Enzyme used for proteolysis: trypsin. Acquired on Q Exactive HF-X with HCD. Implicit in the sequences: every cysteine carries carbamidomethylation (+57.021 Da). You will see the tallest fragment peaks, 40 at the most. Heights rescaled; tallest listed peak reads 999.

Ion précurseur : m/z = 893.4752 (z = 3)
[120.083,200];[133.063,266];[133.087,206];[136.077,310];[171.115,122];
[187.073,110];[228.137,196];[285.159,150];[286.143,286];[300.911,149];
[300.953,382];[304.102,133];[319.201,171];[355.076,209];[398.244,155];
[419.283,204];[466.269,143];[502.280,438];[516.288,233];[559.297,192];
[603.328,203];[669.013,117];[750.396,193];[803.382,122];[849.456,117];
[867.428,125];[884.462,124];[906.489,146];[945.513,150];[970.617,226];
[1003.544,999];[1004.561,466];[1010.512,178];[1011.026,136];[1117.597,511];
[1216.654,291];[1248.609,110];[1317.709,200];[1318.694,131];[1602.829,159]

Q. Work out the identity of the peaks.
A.
- y3 +TAK, 319.201
- y4 +F, 466.269
- y5 +H, 603.328
- y6 +F, 750.396
- y7 +V, 849.456
- y8 +G, 906.489
- y9 +P, 1003.544
- y9 2+, 502.280
- y10 +N, 1117.597
- y10 2+, 559.297
- y11 +V, 1216.654
- y12 +T, 1317.709
- y15 +GDL, 1602.829
- y16 2+ +M, 867.428
- b2 +LG, 171.115
- b4 +LN, 398.244
- b9, 945.513
- b12 +MGD, 1248.609
- int(DA), 187.073
- int(LN), 228.137
- int(GLN), 285.159
- int(VDA), 286.143
- immonium F, 120.083
- immonium Y, 136.077

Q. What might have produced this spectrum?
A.
#1 LGLNYVDAVMGDLTVNPGVFHFTAK - 99%